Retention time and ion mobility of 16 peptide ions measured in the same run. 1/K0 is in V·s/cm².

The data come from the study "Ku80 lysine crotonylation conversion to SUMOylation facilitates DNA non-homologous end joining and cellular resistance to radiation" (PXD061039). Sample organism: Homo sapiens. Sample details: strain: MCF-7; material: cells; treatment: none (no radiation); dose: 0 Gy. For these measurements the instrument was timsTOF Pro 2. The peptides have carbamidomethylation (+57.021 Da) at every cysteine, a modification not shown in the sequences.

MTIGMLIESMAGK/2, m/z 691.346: 76.9 min, 1/K0 0.980
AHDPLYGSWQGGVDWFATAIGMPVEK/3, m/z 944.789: 82.7 min, 1/K0 1.022
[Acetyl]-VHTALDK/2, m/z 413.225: 7.4 min, 1/K0 0.780
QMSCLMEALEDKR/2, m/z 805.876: 37.9 min, 1/K0 1.096
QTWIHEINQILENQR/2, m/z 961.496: 60.6 min, 1/K0 1.174
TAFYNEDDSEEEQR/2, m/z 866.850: 14.1 min, 1/K0 1.061
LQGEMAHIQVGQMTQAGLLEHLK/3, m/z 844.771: 52.2 min, 1/K0 1.067
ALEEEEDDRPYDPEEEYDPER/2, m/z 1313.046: 30.5 min, 1/K0 1.290
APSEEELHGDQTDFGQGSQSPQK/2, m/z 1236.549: 15.0 min, 1/K0 1.234
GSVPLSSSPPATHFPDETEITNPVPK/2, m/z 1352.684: 48.4 min, 1/K0 1.323
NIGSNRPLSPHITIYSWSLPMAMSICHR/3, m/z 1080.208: 65.1 min, 1/K0 1.114
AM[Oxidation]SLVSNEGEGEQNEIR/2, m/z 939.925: 18.0 min, 1/K0 1.107
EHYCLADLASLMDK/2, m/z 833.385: 59.7 min, 1/K0 1.082
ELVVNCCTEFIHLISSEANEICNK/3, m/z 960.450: 77.3 min, 1/K0 0.988
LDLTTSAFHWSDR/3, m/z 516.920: 48.2 min, 1/K0 0.793
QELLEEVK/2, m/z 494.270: 21.5 min, 1/K0 0.871